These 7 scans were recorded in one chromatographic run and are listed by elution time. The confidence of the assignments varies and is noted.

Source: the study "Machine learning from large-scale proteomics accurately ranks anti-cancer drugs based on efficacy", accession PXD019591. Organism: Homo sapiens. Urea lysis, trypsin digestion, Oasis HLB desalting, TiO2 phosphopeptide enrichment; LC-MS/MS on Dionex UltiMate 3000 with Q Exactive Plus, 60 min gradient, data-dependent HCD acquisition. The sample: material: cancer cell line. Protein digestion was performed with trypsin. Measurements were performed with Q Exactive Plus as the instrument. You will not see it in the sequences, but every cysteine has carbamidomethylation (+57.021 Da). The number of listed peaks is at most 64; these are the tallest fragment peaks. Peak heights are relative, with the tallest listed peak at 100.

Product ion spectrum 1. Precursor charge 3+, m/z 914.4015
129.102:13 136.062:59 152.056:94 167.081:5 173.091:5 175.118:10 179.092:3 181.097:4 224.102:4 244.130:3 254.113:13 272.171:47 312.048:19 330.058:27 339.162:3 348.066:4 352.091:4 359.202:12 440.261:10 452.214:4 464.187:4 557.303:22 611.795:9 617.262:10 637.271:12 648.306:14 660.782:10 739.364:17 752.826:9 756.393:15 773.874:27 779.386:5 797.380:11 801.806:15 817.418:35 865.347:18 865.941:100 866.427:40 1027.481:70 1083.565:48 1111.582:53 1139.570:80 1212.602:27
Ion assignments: 175.118 (y1), 272.171 (y2), 359.202 (y3), 557.303 (y5), 801.806 (y16++), 173.091 (b2), 244.130 (b3), 1139.570 (b12), 797.380 (y9-H3PO4), 617.262 (y13-H3PO4++), 660.782 (y14-H3PO4++), 752.826 (y16-H3PO4++), 1111.582 (a12)
Match: ATASPRPSSGNIPSSPTAS[+79.9663]GGGS[+79.9663]PTSPR, 50%; or ATASPRPSSGNIPSSPT[+79.9663]ASGGGS[+79.9663]PTSPR, 20%; or ATASPRPSSGNIPSS[+79.9663]PTASGGGS[+79.9663]PTSPR, 10%
The fragments leave the site open.

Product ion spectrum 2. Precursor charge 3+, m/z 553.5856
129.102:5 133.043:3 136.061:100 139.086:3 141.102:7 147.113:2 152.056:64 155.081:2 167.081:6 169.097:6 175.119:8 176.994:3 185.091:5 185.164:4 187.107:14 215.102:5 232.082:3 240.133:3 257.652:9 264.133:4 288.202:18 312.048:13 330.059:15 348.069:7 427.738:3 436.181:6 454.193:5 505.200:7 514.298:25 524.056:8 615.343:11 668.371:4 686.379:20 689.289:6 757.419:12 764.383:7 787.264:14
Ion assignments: 175.119 (y1), 288.202 (y2), 514.298 (y4), 257.652 (y4++), 615.343 (y5), 686.379 (y6), 757.419 (y7), 427.738 (y8++), 185.091 (b2), 668.371 (y6-H2O), 167.081 (b2-H2O), 787.264 (b8-H2O), 240.133 (internal PAA), 454.193 (internal PPDGS)
Match: SPS[+79.9663]PPDGSPAATPEIR, 55%; or SPSPPDGS[+79.9663]PAATPEIR, 25%; or S[+79.9663]PSPPDGSPAATPEIR, 20%
The fragments leave the site open.

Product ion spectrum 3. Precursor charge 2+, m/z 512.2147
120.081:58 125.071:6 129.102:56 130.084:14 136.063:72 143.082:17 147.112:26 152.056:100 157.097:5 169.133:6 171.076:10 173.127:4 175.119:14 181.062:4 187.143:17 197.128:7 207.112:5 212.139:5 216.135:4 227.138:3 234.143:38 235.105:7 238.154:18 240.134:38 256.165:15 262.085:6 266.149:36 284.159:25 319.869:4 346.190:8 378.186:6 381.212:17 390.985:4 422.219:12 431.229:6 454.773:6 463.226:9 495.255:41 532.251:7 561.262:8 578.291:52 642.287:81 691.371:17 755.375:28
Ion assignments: 147.112 (y1), 234.143 (y2), 381.212 (y3), 495.255 (y4), 642.287 (y5), 755.375 (y6), 378.186 (y6++), 129.102 (y1-H2O), 130.084 (y1-NH3), 216.135 (y2-H2O), 578.291 (y5-CH4SO), 691.371 (y6-CH4SO), 346.190 (y6-CH4SO++), 171.076 (b2-H3PO4), 284.159 (b3-H3PO4), 463.226 (prec-H3PO4++), 120.081 (immonium F)
Match: S[+79.9663]TLM[+15.9949]NFSK, 70%; or ST[+79.9663]LM[+15.9949]NFSK, 30%
The fragments leave the site open.

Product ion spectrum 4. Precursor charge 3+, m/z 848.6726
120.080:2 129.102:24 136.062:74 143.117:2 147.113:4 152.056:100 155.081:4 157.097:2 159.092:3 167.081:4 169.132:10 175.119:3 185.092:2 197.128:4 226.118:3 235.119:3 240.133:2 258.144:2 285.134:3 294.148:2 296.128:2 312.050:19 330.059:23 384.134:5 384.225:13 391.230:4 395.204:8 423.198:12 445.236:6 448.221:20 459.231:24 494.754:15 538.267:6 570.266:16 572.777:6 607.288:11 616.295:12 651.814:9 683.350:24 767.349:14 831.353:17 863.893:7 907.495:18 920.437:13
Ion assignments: 147.113 (y1), 294.148 (y2), 448.221 (y4), 423.198 (b4), 570.266 (b5), 683.350 (b6), 459.231 (b8++), 494.754 (b9++), 538.267 (b10++), 129.102 (y1-H2O), 384.225 (y4-CH4SO), 831.353 (y8-H3PO4), 572.777 (b11-H3PO4++), 616.295 (b12-H3PO4++), 651.814 (b13-H3PO4++), 258.144 (a3), 395.204 (a4), 120.080 (immonium F)
Match: DGLHFLPHASS[+79.9663]SAQSPCGS[+79.9663]PGM[+15.9949]K, 60%; or DGLHFLPHASSS[+79.9663]AQSPCGS[+79.9663]PGM[+15.9949]K, 15%; or DGLHFLPHAS[+79.9663]SSAQSPCGS[+79.9663]PGM[+15.9949]K, 10%; or DGLHFLPHASS[+79.9663]SAQS[+79.9663]PCGSPGM[+15.9949]K, 5%
The fragments leave the site open.

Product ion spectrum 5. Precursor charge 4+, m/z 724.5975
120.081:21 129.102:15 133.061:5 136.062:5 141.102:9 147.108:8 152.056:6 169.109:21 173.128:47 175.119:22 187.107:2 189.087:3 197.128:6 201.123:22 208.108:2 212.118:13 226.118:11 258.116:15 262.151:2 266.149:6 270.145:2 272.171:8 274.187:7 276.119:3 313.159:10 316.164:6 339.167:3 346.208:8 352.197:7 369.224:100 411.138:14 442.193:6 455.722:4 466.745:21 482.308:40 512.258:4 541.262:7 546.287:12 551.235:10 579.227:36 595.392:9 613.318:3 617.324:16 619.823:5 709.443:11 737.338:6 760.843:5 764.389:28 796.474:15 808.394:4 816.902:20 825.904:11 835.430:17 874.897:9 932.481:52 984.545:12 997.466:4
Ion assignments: 175.119 (y1), 272.171 (y2), 369.224 (y3), 482.308 (y4), 595.392 (y5), 796.474 (y7), 984.545 (y9), 201.123 (b2), 737.338 (b15++), 352.197 (y3-NH3), 270.145 (b3-H2O), 173.128 (a2), 187.107 (internal VS), 189.087 (internal TS), 276.119 (internal STS)
Match: TVSS[+79.9663]PPTSPRPGSAATVS[+79.9663]ASTSNIIPPR, 25%; or TVSS[+79.9663]PPTSPRPGSAAT[+79.9663]VSASTSNIIPPR, 10%; or TVSSPPTS[+79.9663]PRPGSAATVS[+79.9663]ASTSNIIPPR, 10%; or TVS[+79.9663]SPPTSPRPGSAATVS[+79.9663]ASTSNIIPPR, 5%
The fragments leave the site open.

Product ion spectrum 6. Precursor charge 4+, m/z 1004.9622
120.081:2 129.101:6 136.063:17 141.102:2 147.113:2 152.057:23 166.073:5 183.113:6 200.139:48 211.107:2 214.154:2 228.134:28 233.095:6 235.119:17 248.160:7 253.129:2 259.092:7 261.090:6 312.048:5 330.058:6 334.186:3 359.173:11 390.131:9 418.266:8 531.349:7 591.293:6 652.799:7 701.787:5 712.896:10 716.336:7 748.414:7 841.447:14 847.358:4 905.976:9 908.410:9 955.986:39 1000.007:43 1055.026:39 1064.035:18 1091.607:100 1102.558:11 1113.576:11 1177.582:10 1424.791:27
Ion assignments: 147.113 (y1), 248.160 (y2), 418.266 (y4), 531.349 (y5), 1091.607 (y10), 1424.791 (y13), 712.896 (y13++), 748.414 (y14++), 841.447 (y16++), 905.976 (y17++), 1000.007 (y19++), 1064.035 (y20++), 1113.576 (y21++), 228.134 (b2), 359.173 (b3), 716.336 (b6), 701.787 (b11++), 129.101 (y1-H2O), 1055.026 (y20-H2O++), 211.107 (b2-NH3), 652.799 (b11-H3PO4++), 847.358 (b14-H3PO4++), 200.139 (a2), 233.095 (internal MT), 235.119 (internal PH), 259.092 (internal EE), 261.090 (internal EM), 334.186 (internal PHV), 390.131 (internal EME), 120.081 (immonium F)
Match: NIMTQQKDS[+79.9663]FEMEEVQSTEGEAPHVPATYQLGLTK, 80%; or NIMT[+79.9663]QQKDSFEMEEVQSTEGEAPHVPATYQLGLTK, 5%
The fragments leave the site open.

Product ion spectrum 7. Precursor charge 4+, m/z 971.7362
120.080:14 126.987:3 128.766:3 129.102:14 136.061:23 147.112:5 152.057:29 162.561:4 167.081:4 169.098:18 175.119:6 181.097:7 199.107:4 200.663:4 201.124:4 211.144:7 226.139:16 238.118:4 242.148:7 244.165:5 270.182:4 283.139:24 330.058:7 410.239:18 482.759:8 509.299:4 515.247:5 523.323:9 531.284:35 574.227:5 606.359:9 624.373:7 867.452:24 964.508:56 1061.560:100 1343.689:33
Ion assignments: 147.112 (y1), 244.165 (y2), 867.452 (y8), 964.508 (y9), 482.759 (y9++), 1061.560 (y10), 531.284 (y10++), 1343.689 (y13), 270.182 (b5++), 129.102 (y1-H2O), 169.098 (internal PA), 181.097 (internal PT-H2O), 199.107 (internal PT), 201.124 (internal SL), 242.148 (internal LQ), 283.139 (internal PAN), 410.239 (internal PALQ), 523.323 (internal PALQL), 624.373 (internal PALQLT), 120.080 (immonium F)
Match: KPSLLYEGFES[+79.9663]PTMASVPALQLTPANPPPPEVSNPK, 30%; or KPSLLYEGFESPTMASVPALQLT[+79.9663]PANPPPPEVSNPK, 10%; or KPSLLYEGFESPTMAS[+79.9663]VPALQLTPANPPPPEVSNPK, 10%
The fragments leave the site open.